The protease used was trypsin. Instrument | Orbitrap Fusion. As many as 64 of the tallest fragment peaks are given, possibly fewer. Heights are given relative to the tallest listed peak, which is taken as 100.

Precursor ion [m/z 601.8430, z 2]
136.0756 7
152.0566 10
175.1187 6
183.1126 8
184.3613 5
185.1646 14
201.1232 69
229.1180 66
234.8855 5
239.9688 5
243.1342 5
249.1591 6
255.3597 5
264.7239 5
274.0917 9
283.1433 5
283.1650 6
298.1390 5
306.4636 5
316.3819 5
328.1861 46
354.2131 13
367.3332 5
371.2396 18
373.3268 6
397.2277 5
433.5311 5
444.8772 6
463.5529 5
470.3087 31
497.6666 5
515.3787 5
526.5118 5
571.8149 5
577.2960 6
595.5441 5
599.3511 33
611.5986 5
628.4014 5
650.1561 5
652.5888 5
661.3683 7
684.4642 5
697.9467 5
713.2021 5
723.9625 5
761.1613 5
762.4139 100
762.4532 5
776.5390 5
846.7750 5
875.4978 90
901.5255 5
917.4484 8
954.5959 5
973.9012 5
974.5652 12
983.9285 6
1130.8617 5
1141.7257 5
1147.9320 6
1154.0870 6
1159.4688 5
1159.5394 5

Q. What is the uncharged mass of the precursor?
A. Neutral mass = 2 × (m/z − 1.00728) = 1201.671 Da.

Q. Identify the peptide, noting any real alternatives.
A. DLVIYEVPVR
Certainty: 99%
Not ruled out: none in contention

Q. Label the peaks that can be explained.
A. 136.0756 immonium Y | 175.1187 y1 | 201.1232 a2 | 229.1180 b2 | 328.1861 b3 | 354.2131 y3-NH3 | 371.2396 y3 | 470.3087 y4 | 599.3511 y5 | 762.4139 y6 | 875.4978 y7 | 974.5652 y8